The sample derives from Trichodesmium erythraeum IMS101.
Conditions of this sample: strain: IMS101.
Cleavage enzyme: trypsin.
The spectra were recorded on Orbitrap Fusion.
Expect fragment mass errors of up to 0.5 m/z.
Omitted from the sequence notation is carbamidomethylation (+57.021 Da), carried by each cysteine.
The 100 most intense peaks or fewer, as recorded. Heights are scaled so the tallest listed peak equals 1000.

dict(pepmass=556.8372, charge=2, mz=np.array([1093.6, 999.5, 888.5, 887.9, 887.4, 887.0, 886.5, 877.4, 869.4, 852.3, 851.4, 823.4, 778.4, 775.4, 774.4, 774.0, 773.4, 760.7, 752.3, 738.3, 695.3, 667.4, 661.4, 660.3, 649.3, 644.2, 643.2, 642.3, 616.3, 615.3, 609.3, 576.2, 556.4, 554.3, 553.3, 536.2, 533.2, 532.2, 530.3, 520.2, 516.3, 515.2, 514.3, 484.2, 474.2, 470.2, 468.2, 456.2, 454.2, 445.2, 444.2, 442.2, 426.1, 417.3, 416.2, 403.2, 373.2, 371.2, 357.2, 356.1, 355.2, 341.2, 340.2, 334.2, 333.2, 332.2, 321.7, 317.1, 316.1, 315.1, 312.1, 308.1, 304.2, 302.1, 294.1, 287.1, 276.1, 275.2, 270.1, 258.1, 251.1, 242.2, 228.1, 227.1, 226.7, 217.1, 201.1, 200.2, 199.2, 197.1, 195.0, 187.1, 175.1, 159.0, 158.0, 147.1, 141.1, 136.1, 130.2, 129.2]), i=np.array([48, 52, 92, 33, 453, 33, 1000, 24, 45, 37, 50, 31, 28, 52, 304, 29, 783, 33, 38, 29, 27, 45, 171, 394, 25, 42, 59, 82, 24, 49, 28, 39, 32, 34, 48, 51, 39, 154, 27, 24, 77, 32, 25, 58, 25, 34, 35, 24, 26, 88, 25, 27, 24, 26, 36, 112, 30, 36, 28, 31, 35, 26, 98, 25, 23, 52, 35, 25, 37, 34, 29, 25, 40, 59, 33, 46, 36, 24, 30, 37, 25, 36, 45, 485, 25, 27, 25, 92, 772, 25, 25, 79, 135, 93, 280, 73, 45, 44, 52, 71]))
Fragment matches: y7 (886.5) | y6 (773.4) | a2 (199.2) | b2 (227.1) | y5 (660.3) | y1-NH3 (158.0) | y5 M+1 (661.4) | y4 (532.2) | y1 (175.1) | y3 (403.2) | b3 (340.2) | y5-H2O (642.3) | y8 (999.5) | y2-NH3 (287.1) | y7-NH3 (869.4) | y2 (304.2) | y4 M+1 (533.2) | y4-NH3 (515.2) | a3 (312.1) | y4-H2O (514.3)
Plausible peptides:
#1 LIIIQEVER	0.99
Mods: none; Molecular formula: C50H89N13O15; Intensity explained: 56%; Residues the ladder does not order: none